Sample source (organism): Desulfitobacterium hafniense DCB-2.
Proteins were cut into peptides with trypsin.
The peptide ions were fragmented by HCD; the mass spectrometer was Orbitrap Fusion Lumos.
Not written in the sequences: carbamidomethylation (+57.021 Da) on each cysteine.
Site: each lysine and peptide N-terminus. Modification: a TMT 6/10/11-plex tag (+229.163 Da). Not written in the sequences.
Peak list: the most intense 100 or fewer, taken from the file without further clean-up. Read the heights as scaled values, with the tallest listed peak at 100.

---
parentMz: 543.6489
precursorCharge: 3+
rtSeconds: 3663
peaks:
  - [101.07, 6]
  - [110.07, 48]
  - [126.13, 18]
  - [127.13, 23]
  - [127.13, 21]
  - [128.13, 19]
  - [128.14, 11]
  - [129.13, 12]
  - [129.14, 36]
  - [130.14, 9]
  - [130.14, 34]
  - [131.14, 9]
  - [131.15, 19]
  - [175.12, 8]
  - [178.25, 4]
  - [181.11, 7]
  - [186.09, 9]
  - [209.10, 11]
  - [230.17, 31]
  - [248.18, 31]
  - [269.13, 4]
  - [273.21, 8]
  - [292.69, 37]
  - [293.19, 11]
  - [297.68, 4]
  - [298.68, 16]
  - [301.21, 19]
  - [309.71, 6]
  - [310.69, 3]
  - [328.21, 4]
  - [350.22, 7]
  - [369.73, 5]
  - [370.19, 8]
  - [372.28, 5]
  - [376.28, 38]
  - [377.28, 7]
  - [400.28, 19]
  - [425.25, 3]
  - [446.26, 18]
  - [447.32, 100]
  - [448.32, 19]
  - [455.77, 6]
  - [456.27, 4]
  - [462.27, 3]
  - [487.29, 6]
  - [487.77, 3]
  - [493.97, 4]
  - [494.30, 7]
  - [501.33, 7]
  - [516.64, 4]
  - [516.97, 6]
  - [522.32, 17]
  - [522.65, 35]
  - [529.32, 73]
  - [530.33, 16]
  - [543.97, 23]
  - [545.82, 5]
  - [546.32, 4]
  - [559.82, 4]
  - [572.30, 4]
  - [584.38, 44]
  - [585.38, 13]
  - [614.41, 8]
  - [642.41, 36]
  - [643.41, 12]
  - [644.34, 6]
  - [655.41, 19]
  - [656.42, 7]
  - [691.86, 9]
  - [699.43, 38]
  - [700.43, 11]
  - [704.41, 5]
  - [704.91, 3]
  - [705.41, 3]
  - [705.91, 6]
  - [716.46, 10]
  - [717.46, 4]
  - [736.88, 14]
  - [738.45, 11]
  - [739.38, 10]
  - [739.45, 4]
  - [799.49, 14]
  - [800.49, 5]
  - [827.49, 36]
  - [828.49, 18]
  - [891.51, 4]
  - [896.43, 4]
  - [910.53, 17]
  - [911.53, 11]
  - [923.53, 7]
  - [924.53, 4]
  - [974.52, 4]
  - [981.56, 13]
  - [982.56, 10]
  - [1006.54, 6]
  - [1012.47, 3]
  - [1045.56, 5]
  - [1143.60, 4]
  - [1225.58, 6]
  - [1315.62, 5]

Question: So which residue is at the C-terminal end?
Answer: It is lysine (K).

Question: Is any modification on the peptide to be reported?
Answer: Affirmative: oxidation on M7.

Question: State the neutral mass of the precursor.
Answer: With 1.00728 as the proton mass, (m/z − 1.00728) × 3 = 1627.925 Da.

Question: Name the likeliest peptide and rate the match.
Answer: AVEIGQM(+15.99)AHAK
Match confidence: high

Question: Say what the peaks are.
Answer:
  101.07 Q immonium
  110.07 H immonium
  126.13 reporter ion
  127.13 reporter ion
  127.13 reporter ion
  128.13 reporter ion
  128.14 reporter ion
  129.13 reporter ion
  129.14 reporter ion
  130.14 reporter ion
  130.14 reporter ion
  131.14 reporter ion
  131.15 reporter ion
  181.11 internal AH-CO
  186.09 internal GQ
  209.10 internal AH
  230.17 intact tag
  273.21 a1
  292.69 y3++
  293.19 y3++ M+1
  301.21 b1
  328.21 y4++
  372.28 a2
  376.28 y1
  377.28 y1 M+1
  400.28 b2
  447.32 y2
  448.32 y2 M+1
  501.33 a3
  522.32 prec-CH4SO+++
  529.32 b3
  530.33 b3 M+1
  584.38 y3
  585.38 y3 M+1
  614.41 a4
  642.41 b4
  643.41 b4 M+1
  655.41 y4
  656.42 y4 M+1
  699.43 b5
  700.43 b5 M+1
  738.45 y5-CH4SO
  739.45 y5-CH4SO M+1
  799.49 a6
  800.49 a6 M+1
  827.49 b6
  828.49 b6 M+1
  910.53 b7-CH4SO
  911.53 b7-CH4SO M+1
  923.53 y7-CH4SO
  924.53 y7-CH4SO M+1
  974.52 b7
  981.56 b8-CH4SO
  982.56 b8-CH4SO M+1
  1045.56 b8

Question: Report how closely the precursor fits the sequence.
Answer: Theoretical m/z 543.6447; mass error +7.8 ppm.

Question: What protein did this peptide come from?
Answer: Probable glycine dehydrogenase (decarboxylating) subunit 1 (gcvPA, B8FT31), residues 221 to 231.

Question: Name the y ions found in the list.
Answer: y1, y2, y3 and y4.